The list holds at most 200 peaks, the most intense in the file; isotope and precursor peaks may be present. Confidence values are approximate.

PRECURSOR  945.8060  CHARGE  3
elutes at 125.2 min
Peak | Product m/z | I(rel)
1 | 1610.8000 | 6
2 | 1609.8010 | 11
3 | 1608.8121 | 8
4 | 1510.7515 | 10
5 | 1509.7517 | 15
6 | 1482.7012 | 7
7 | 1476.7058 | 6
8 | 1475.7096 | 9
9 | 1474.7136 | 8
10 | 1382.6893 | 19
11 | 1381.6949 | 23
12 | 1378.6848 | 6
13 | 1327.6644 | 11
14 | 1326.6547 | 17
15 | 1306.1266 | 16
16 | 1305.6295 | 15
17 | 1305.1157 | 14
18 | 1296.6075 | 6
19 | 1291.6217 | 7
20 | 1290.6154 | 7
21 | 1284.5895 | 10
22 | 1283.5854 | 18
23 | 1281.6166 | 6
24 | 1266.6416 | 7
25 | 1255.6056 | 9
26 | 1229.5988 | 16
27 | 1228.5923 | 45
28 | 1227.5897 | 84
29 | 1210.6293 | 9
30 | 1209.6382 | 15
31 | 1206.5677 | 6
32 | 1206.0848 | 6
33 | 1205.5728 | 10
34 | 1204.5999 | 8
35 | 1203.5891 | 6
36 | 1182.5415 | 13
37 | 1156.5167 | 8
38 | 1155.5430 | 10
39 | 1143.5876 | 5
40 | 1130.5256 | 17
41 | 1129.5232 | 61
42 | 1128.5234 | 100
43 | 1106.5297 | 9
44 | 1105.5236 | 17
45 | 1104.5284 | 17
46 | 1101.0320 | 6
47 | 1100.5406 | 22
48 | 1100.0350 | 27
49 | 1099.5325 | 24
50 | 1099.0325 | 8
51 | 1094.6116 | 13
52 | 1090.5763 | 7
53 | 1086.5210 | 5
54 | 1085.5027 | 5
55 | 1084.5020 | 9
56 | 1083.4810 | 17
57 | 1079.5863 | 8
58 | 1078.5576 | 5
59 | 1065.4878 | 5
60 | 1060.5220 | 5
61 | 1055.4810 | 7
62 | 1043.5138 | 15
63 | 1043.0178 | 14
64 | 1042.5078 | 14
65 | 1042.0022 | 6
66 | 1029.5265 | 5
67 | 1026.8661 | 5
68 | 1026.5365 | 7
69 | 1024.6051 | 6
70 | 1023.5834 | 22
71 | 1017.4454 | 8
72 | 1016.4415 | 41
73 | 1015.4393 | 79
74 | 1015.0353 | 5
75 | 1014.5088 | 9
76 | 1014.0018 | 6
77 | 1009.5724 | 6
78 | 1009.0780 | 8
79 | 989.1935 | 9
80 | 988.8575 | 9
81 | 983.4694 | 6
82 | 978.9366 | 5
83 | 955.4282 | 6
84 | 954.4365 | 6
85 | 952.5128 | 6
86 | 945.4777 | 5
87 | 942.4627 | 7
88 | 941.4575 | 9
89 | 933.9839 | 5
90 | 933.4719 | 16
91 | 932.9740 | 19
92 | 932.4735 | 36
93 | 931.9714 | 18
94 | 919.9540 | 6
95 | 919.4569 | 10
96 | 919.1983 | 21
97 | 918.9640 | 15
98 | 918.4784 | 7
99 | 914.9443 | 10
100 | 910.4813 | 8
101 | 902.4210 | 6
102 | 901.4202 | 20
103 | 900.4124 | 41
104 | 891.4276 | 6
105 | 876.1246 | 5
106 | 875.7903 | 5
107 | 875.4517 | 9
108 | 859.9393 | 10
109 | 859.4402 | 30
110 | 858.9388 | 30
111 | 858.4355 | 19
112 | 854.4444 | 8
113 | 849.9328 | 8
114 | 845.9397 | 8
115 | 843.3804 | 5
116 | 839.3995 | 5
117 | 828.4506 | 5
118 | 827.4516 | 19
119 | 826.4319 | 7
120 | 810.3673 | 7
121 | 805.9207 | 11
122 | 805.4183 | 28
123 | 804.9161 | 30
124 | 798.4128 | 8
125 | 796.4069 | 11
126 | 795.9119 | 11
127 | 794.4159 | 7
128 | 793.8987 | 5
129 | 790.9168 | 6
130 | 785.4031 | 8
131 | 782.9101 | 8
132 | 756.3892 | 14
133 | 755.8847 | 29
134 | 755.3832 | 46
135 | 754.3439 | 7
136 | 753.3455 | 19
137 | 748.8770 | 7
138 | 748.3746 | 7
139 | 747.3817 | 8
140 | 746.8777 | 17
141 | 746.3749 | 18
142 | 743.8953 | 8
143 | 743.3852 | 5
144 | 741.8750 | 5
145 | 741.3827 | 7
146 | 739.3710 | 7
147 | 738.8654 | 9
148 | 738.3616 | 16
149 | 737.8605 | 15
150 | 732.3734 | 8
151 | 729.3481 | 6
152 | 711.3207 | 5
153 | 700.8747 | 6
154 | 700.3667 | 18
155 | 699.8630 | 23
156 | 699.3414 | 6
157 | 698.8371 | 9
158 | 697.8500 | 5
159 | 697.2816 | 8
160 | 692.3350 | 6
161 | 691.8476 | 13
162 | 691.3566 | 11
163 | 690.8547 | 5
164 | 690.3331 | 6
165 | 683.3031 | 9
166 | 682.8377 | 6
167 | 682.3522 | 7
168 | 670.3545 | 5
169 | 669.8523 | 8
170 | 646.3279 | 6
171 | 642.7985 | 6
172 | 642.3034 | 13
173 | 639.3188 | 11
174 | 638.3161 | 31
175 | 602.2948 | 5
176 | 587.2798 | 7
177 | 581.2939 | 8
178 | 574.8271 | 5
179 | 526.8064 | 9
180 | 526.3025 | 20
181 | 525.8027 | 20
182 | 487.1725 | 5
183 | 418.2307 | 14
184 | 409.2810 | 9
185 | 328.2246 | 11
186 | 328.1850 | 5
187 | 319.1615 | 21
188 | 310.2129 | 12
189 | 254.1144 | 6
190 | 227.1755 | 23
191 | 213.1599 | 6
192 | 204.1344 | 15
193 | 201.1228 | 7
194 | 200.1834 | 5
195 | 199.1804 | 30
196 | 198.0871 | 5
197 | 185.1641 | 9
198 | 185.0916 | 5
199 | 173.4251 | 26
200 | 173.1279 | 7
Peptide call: LLTVEDRPVADGDQVVIDFDGYVDGK, high
Modified residues: none | Calculated monoisotopic mass: 2834.3974 Da | Mass error: -0.4 ppm | Explained intensity: 48% | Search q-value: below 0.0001 | From protein: Trigger factor (tig, C0D191) | Protein's organism: [Clostridium] asparagiforme | Residues whose order the peaks leave open: V4-R7, P8-V9, G12-D13, G25-K26
Explained peaks:
ion	m/z
y(10)	1128.5234
y(11)	1227.5897
y(9)	1015.4393
y(10) isotope	1129.5232
b(14)^2	755.3832
y(11) isotope	1228.5923
y(8)	900.4124
y(9) isotope	1016.4415
y(6)	638.3161
b(15)^2	804.9161
a(2)	199.1804
b(14)^2 isotope	755.8847
b(15)^2 isotope	805.4183
b(13)	1381.6949
b(2)	227.1755
b(9)	1023.5834
y(3)	319.1615
y(8) isotope	901.4202
y(7)	753.3455
b(7)	827.4516
b(13) isotope	1382.6893
b(14)-H2O^2	746.3749
b(14)-H2O^2 isotope	746.8777
y(10) 2nd isotope	1130.5256
y(12)	1326.6547
y(11) 2nd isotope	1229.5988
y(2)	204.1344
b(11)	1209.6382
b(14)	1509.7517
y(4)	418.2307
y(24)^2	1305.1157
b(14)^2 2nd isotope	756.3892
b(10)	1094.6116
b(3)-H2O	310.2129
b(13)^2	691.3566
y(6) isotope	639.3188
b(15)-H2O^2 isotope	796.4069
b(15)-H2O^2	795.9119
b(15)^2 2nd isotope	805.9207
b(3)	328.2246
y(12) isotope	1327.6644
b(14) isotope	1510.7515
int. VI-CO	185.1641
b(4)-H2O	409.2810
y(5)	581.2939
b(14)-H2O^2 2nd isotope	747.3817
b(16)^2	854.4444
y(9) 2nd isotope	1017.4454
b(16)-NH3^2	845.9397
b(15)	1608.8121
y(7) isotope	754.3439
b(13)-H2O^2	682.3522
int. TV-CO	173.1279
int. TV	201.1228
b(13)-NH3^2	682.8377
y(8) 2nd isotope	902.4210
y(24)-NH3^2	1296.6075
int. VI	213.1599
int. VID	328.1850
a(2) isotope	200.1834
b(7) isotope	828.4506

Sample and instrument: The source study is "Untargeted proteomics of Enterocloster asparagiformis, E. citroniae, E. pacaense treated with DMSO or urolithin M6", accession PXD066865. Recorded for this sample: material: cell lysate; treatment: vehicle (DMSO); time: 4 h. The peptides come from proteins digested with trypsin. These spectra were measured on Orbitrap Fusion.